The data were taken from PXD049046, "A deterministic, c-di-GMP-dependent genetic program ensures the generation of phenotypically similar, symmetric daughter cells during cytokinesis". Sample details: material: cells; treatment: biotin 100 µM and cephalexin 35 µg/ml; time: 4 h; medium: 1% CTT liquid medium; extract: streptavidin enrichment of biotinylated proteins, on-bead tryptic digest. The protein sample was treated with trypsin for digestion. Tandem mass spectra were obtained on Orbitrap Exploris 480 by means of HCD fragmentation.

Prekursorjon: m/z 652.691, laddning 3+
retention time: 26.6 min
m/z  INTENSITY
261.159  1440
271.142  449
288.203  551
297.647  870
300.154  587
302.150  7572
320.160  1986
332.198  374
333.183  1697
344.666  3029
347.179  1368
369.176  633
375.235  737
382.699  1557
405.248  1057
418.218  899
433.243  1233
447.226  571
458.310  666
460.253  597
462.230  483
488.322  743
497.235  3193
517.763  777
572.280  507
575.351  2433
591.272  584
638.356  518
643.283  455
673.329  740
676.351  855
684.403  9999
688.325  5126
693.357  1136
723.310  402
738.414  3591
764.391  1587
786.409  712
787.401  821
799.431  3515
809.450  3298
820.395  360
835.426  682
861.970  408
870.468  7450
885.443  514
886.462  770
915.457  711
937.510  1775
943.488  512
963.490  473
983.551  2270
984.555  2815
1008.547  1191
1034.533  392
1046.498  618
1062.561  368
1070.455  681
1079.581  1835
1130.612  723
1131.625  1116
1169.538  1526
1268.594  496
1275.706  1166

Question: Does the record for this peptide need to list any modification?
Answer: No modifications to list.

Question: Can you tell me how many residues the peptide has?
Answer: 19 residues.

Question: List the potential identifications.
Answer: AIPAAEQPVAAQAYSLSLR, probability 99%

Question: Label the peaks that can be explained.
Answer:
mz,ion
288.203,y_2
375.235,y_3
460.253,y_8-H2O^2
488.322,y_4
575.351,y_5
638.356,y_12^2
738.414,y_6
809.450,y_7
886.462,y_17^2
937.510,y_8
1008.547,y_9
1062.561,y_10-NH3
1079.581,y_10
1275.706,y_12
Apparently also in the isolation window: ATFIADPEGIIR, charge 2, m/z 651.86; its peaks: b_3 320.160, b_4 433.243, y_4 458.310, y_6 684.403, y_7 799.431, y_8 870.468, y_9 983.551